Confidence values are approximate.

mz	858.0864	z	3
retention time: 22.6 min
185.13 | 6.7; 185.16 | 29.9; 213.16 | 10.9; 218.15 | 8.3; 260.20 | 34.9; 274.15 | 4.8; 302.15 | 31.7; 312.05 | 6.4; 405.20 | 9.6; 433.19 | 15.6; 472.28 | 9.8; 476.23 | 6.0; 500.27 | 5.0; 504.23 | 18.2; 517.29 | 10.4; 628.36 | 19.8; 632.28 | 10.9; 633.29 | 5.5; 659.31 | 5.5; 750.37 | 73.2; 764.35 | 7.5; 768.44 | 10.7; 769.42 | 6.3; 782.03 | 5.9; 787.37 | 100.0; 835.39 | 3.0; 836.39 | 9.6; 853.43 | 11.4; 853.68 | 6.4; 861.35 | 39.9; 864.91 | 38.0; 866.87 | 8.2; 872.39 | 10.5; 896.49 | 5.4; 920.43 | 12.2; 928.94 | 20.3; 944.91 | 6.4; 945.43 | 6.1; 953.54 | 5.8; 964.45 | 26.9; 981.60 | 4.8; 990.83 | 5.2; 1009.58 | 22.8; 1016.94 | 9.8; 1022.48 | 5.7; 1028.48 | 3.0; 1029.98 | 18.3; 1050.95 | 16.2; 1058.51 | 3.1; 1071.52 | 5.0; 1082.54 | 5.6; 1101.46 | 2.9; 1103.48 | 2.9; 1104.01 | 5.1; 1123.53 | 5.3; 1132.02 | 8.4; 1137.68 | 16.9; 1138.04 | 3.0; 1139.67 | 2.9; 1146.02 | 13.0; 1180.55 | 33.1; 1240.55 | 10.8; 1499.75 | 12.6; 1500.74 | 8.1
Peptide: VIPGFMAQGGDPSGTGRGGSDK[Formyl]PDLK (very weak, 30%); else anything else (moderate, 70%)
Fragment ions: 185.16 is a2; 213.16 is b2; 260.20 is y2; 302.15 is int PGF; 433.19 is int PGFM; 472.28 is y4; 504.23 is int PGFMA; 628.36 is y5; 750.37 is y15²⁺; 787.37 is y24³⁺; 836.39 is y17²⁺; 864.91 is y18²⁺; 920.43 is y19-NH3²⁺; 928.94 is y19²⁺; 964.45 is y20²⁺; 1029.98 is y21²⁺; 1132.02 is y23²⁺; 1180.55 is y24²⁺; 1499.75 is y15

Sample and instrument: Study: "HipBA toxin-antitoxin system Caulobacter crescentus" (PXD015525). Sample from Caulobacter vibrioides NA1000. Sample details: strain: NA1000; material: cells; genotype: wild type; time: exponential phase; medium: PYE; extract: SCX fraction, IMAC phosphopeptide enrichment. The peptides come from proteins digested with trypsin. Note that the data were acquired on Q Exactive with HCD fragmentation.